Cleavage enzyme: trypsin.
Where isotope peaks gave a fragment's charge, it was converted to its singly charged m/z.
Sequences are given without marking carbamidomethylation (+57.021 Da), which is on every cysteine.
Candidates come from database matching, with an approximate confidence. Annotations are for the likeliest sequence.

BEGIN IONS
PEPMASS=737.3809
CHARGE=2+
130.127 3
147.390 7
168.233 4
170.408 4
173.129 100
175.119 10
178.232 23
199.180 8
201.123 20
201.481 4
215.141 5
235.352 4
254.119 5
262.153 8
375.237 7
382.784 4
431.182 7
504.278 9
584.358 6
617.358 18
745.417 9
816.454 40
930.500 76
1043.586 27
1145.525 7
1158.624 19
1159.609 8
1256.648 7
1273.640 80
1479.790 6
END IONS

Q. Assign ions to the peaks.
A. y1 (175.12), y2 (262.15), y3 (375.24), y4 (504.28), y5 (617.36), y6 (745.42), y7 (816.45), y8 (930.50), y9 (1043.59), y10 (1158.62), y11 (1273.64), b2 (201.12), b4 (431.18), a2 (173.13)

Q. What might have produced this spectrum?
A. TVDDLNAQLEISR (very strong)

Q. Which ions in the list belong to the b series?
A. b2 and b4.